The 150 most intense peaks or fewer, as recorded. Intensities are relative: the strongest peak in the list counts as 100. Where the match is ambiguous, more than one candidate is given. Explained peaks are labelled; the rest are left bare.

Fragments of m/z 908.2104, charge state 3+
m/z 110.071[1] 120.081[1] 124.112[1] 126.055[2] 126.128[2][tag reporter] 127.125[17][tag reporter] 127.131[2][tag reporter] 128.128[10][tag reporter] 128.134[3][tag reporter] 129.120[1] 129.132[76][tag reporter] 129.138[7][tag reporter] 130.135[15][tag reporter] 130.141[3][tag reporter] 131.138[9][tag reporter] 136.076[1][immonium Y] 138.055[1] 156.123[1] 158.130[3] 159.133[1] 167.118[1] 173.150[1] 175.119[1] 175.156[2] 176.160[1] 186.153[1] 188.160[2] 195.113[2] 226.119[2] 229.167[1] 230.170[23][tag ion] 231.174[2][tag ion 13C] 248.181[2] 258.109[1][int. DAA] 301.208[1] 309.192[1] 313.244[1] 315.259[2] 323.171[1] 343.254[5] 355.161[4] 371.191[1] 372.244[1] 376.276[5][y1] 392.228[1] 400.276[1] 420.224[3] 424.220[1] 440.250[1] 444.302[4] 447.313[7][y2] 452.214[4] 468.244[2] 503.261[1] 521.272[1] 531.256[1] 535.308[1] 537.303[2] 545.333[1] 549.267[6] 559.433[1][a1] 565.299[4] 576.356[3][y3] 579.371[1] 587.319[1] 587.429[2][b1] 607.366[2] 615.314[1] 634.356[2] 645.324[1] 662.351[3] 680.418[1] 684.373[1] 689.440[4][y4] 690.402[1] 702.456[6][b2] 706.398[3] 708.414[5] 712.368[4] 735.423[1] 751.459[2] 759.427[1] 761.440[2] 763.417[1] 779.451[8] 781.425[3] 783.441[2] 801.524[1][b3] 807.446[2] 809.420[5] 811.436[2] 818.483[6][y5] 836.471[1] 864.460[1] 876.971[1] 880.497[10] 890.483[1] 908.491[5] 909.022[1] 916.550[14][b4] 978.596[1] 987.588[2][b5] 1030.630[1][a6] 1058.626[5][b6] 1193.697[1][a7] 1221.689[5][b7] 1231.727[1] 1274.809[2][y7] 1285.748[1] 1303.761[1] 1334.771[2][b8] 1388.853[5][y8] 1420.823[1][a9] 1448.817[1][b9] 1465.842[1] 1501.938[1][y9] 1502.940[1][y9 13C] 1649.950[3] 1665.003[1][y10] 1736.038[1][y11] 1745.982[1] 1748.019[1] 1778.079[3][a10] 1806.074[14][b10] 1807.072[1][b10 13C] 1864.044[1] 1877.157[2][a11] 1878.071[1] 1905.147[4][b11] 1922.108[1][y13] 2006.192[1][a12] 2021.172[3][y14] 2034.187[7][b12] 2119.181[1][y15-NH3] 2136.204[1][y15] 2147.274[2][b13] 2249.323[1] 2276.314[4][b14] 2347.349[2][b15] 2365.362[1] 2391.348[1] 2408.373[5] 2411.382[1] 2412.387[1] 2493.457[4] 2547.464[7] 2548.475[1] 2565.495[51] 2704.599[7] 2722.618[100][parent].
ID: (tmt)-K(tmt)DVDAAYLNK(tmt)VELEAK(tmt), 99%
Modifications: a TMT 6/10/11-plex tag on the N-terminus, a TMT 6/10/11-plex tag on K1, a TMT 6/10/11-plex tag on K10 and a TMT 6/10/11-plex tag on K16
Mass error: +0.2 ppm
Explained intensity: 63%
Cleavages seen: 15 of 15
Order not shown by the fragments: none

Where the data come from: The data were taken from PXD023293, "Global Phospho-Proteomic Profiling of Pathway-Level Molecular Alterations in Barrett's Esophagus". The sample analysed here came from Homo sapiens. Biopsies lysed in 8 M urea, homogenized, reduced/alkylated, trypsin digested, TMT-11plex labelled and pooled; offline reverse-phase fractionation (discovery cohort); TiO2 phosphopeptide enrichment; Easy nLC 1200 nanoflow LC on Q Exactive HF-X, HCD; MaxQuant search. Sample details: material: esophageal biopsy; multiplexed: Barrett's esophagus, paired adjacent normal and non-Barrett's control biopsies. enzyme=trypsin. The mass spectrometer used for acquisition was Q Exactive HF-X. Note that fragments of known charge are reported as if singly charged.